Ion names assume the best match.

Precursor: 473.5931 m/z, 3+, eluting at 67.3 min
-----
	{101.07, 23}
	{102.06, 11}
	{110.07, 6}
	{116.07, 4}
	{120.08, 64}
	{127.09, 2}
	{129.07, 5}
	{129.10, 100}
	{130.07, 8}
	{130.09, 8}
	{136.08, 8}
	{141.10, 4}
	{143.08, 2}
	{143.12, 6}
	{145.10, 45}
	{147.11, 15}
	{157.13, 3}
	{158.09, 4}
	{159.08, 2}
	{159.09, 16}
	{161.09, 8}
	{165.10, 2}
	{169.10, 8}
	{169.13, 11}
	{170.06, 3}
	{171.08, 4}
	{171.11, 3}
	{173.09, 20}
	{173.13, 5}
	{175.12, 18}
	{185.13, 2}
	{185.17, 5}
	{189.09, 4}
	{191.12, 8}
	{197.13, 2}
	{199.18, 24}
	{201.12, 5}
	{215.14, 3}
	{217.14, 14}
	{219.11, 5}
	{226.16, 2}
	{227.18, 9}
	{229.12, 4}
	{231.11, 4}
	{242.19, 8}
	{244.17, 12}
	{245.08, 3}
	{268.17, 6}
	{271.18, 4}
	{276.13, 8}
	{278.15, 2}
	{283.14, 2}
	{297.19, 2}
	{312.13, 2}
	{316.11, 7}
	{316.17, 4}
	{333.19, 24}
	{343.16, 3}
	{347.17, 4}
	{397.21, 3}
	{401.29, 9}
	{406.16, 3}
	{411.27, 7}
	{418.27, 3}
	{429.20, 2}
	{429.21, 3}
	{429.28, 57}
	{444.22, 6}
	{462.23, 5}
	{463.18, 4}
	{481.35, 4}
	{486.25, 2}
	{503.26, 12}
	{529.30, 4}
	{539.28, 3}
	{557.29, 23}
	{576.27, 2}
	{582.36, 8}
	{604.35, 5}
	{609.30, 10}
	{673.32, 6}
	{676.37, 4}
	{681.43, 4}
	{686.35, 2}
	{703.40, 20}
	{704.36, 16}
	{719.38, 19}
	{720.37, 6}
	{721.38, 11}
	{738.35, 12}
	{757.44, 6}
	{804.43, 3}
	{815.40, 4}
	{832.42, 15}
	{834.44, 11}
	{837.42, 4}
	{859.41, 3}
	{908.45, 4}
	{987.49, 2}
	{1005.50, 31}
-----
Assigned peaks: [(147.11, "y1"), (333.19, "y2"), (462.23, "y3"), (609.30, "y4"), (738.35, "y5"), (837.42, "y6"), (908.45, "y7"), (1005.50, "y8"), (503.26, "y8++"), (173.09, "b2"), (582.36, "b6"), (681.43, "b7"), (129.10, "y1-H2O"), (130.09, "y1-NH3"), (316.17, "y2-NH3"), (444.22, "y3-H2O"), (987.49, "y8-H2O"), (268.17, "b3-H2O"), (145.10, "a2"), (297.19, "int. KPA"), (397.21, "int. PAVE"), (406.16, "int. EFE"), (673.32, "int. PAVEFE"), (102.06, "E immonium"), (120.08, "F immonium"), (159.09, "W immonium")]
Ranking:
- TALKPAVEFEWK: 99%
PTMs: none
Formula: C68H103N15O18
Monoisotopic mass: 1417.7606 Da
Precursor mass error: -2.2 ppm
Bonds covered: 9 of 11
Observed mass: 1417.757 Da
Order taken from the database: T1-A2, L3-K4

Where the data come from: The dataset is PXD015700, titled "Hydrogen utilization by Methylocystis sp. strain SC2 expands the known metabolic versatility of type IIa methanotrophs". Sample organism: Methylocystis hydrogenophila. Proteins were cut into peptides with trypsin. For these measurements the instrument was Q Exactive.